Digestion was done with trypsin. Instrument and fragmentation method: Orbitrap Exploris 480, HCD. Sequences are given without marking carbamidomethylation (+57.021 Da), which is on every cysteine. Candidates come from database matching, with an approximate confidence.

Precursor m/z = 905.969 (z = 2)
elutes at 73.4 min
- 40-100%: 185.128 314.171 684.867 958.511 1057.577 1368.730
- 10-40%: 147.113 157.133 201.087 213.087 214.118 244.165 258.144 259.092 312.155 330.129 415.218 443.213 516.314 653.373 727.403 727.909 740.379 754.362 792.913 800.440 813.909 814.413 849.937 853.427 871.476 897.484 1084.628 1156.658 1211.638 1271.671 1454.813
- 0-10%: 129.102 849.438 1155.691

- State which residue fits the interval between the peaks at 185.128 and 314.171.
  The peaks are 129.043 apart, matching glutamate (E) with residue mass 129.043.

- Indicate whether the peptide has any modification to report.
  Modifications to report: none.

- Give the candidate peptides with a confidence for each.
  LAEEPDVVSAFHQLQK
Estimated confidence: very high, 99%

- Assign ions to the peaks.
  {"147.113": "y1", "516.314": "y4", "653.373": "y5", "800.440": "y6", "871.476": "y7", "958.511": "y8", "1057.577": "y9", "1271.671": "y11", "1368.730": "y12", "684.867": "y12^2", "813.909": "y14^2", "185.128": "b2", "314.171": "b3", "443.213": "b4", "754.362": "b7", "853.427": "b8", "129.102": "y1-18", "258.144": "y2-17", "740.379": "y13-18^2", "157.133": "a2", "415.218": "a4", "201.087": "int(AE)", "213.087": "int(PD)", "259.092": "int(EE)", "312.155": "int(PDV)", "330.129": "int(AEE)", "814.413": "y14^2 13C"}

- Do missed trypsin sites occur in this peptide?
  Missed sites: 0.

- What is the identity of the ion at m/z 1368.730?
  Ion: y12. m/z: 1368.730. Corresponds to the last 12 residues (PDVVSAFHQLQK), charge 1+.